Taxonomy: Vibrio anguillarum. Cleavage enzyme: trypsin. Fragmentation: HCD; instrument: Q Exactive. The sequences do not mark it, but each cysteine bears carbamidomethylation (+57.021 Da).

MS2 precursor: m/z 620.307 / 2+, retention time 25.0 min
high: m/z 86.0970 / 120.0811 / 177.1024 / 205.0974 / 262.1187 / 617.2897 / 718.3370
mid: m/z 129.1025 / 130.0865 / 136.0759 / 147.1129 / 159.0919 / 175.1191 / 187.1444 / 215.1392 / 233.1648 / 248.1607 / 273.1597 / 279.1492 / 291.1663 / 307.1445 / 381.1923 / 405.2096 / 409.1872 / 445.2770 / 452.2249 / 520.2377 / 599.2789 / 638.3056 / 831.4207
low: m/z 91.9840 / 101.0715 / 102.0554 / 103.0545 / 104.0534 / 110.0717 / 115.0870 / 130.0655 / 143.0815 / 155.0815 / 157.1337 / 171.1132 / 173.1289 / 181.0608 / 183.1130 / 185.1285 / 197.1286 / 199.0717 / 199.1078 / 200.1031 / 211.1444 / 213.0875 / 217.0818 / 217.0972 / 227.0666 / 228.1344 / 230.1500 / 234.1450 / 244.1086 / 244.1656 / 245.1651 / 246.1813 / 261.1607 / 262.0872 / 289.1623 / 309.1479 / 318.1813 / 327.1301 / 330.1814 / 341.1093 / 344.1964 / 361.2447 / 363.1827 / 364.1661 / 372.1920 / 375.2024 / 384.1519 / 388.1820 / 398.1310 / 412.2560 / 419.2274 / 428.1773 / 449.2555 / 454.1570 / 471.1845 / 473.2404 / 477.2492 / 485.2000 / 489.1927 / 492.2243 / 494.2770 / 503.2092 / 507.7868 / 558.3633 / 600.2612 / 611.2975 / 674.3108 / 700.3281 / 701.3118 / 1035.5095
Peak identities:
147.11  y1 +K
234.15  y2 +S
291.17  y3 +G
405.21  y4 +N
520.24  y5 +D
617.29  y6 +P
309.15  y6(2+)
718.34  y7 +T
831.42  y8 +I
1035.51  y10 +GF
205.10  b2 +GF
262.12  b3 +G
409.19  b4 +F
129.10  y1-18
130.09  y1-17
388.18  y4-17
503.21  y5-17
599.28  y6-18
600.26  y6-17
700.33  y7-18
701.31  y7-17
244.11  b3-18
177.10  a2
381.19  a4
611.30  prec-18(2+)
171.11  int(TP-28)
187.14  int(IT-28)
197.13  int(IT-18)
199.11  int(TP)
213.09  int(PD)
215.14  int(IT)
233.16  int(FI-28)
261.16  int(FI)
318.18  int(GFI)
327.13  int(PDN)
384.15  int(PDNG)
419.23  int(GFIT)
428.18  int(TPDN)
471.18  int(PDNGS)
86.10  imm(L/I)
120.08  imm(F)
Best hit: GFGFITPDNGSK, probability 99%
Calculated mass: 1238.5932 Da; Bonds covered: 10 of 11; Source protein: Cold-shock protein (DYL72_19585, A0A191W7U3); Position in protein: 17-28; Species: Vibrio anguillarum; Precursor neutral mass: 1238.599 Da; Residues the ladder does not order: G1-F2